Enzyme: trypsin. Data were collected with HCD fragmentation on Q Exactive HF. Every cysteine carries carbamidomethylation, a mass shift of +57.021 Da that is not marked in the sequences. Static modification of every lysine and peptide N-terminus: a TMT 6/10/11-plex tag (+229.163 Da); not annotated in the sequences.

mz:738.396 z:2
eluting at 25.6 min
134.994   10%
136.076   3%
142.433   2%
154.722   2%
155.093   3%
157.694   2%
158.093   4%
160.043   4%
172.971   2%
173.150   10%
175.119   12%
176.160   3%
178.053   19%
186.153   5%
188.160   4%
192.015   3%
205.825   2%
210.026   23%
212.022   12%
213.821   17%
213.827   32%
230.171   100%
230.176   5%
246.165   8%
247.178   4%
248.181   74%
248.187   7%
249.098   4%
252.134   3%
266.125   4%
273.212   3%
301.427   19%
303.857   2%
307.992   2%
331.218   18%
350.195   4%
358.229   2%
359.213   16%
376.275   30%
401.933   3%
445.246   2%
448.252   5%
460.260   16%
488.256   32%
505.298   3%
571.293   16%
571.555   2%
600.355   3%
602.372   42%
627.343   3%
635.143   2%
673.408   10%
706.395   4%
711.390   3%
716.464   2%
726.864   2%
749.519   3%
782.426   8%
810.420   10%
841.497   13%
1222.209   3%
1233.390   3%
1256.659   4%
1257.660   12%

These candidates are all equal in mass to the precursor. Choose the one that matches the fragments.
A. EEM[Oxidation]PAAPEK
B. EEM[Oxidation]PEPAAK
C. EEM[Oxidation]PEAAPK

A, i.e. EEM[Oxidation]PAAPEK.

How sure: 99%
Ion assignments: 376.275 is y1, 602.372 is y3, 673.408 is y4, 841.497 is y6, 359.213 is b1, 488.256 is b2, 571.293 is b3-64, 810.420 is b6-64, 331.218 is a1, 460.260 is a2, 706.395 is precursor-64^2, 230.171 is tag ion